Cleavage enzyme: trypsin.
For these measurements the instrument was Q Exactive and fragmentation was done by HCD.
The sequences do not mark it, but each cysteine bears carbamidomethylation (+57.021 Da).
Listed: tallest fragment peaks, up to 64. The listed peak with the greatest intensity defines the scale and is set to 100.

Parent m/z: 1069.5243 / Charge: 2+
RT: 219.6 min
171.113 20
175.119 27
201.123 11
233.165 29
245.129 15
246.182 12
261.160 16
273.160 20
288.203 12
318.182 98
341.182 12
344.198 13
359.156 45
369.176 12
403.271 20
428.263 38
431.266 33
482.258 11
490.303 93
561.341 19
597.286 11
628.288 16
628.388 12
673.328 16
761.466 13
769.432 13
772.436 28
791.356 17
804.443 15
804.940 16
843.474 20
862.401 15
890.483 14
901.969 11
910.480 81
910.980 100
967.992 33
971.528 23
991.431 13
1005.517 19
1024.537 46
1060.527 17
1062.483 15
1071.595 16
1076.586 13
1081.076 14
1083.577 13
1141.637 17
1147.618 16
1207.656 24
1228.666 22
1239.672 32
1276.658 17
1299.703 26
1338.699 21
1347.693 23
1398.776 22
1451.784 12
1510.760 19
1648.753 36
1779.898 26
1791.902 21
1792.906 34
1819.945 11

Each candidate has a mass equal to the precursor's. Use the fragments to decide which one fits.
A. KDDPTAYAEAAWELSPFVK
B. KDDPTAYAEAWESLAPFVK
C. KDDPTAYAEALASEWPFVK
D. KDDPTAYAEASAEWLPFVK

Selected: B, KDDPTAYAEAWESLAPFVK. Count of matched b and y ions: 15 for A, 17 for B, 15 for C and 15 for D.

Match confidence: 0.99
Identified fragments: 246.182 [y2], 344.198 [internal-PFV], 359.156 [b3], 490.303 [y4], 561.341 [y5], 628.288 [b6], 761.466 [y7], 791.356 [b7], 862.401 [b8], 991.431 [b9], 1060.527 [p-H2O++], 1062.483 [b10], 1076.586 [y9], 1147.618 [y10], 1276.658 [y11], 1347.693 [y12], 1510.760 [y13], 1648.753 [b15], 1779.898 [y16]